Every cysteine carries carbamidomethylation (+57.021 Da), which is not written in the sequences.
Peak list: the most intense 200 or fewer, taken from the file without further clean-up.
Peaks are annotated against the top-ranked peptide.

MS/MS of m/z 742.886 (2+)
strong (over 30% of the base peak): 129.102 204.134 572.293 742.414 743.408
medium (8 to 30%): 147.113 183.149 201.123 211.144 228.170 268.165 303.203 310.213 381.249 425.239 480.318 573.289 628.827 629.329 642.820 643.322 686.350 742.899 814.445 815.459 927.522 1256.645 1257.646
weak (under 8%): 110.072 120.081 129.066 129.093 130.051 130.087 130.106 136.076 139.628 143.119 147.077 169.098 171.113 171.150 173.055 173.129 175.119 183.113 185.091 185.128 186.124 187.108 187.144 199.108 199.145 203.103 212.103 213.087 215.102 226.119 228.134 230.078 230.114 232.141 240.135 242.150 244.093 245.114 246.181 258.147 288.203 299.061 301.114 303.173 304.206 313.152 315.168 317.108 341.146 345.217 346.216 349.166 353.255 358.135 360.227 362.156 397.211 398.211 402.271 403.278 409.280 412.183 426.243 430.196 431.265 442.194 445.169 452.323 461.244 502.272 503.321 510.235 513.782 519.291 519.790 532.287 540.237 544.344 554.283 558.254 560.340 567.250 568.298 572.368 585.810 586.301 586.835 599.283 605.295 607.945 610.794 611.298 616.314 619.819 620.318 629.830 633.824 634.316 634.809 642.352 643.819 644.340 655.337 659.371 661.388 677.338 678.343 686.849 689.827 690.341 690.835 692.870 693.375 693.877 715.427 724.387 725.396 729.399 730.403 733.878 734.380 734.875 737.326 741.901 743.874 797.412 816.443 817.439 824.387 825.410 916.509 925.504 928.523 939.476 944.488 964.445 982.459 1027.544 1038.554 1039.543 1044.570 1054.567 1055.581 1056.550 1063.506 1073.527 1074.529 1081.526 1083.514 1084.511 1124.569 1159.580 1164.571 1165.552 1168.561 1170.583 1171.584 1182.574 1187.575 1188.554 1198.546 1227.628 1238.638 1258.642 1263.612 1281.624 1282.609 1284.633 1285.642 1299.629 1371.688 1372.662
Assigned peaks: 147.113: y1, 204.134: y2, 303.203: y3, 402.271: y4, 503.321: y5, 560.340: y6, 661.388: y7, 814.445: y8, 927.522: y9, 1055.581: y10, 585.810: y11++, 1227.628: y12, 1284.633: y13, 642.820: y13++, 1371.688: y14, 686.350: y14++, 201.123: b2, 258.147: b3, 315.168: b4, 430.196: b5, 558.254: b6, 824.387: b8, 982.459: b10, 1083.514: b11, 1182.574: b12, 1281.624: b13, 129.102: y1-H2O, 130.087: y1-NH3, 186.124: y2-H2O, 187.108: y2-NH3, 797.412: y8-NH3, 1038.554: y10-NH3, 519.291: y10-H2O++, 633.824: y13-H2O++, 634.316: y13-NH3++, 677.338: y14-H2O++, 183.113: b2-H2O, 240.135: b3-H2O, 412.183: b5-H2O, 540.237: b6-H2O, 964.445: b10-H2O, 1164.571: b12-H2O, 1165.552: b12-NH3, 1263.612: b13-H2O, 173.129: a2, 733.878: p-H2O++, 734.380: p-NH3++, 230.078: internal GGD, 301.114: internal GDQ, 317.108: internal SGGD, 358.135: internal GGDQ, 510.235: internal DQLH[Oxidation], 110.072: imm(H), 130.106: y1-H2O isotope, 304.206: y3 isotope, 403.278: y4 isotope, 519.790: y10-H2O++ isotope, 643.322: y13++ isotope, 643.819: y13++ 2nd isotope, 686.849: y14++ isotope, 734.875: p-NH3++ isotope, 928.523: y9 isotope, 1084.511: b11 isotope, 1285.642: y13 isotope
Putative peptide: LSGGDQLH[Oxidation]TGTVVGK (prob. 0.90)
Modified residues: oxidation on H8; Chemical formula: C62H105N19O23; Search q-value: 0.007; Observed mass: 1483.757 Da; Residues whose order the peaks leave open: none

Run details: The study examines how naturally resistant marine Synechococcus cyanobacteria resist infection by specialist and generalist cyanophages, and whether resistance acts outside the cell (blocking entry) or inside it (arrest during infection). Proteomics was run on cyanobacterial cultures infected with cyanophages, plus an uninfected culture. Digestion enzyme: trypsin. MS2 spectra: HCD, acquired on Q Exactive.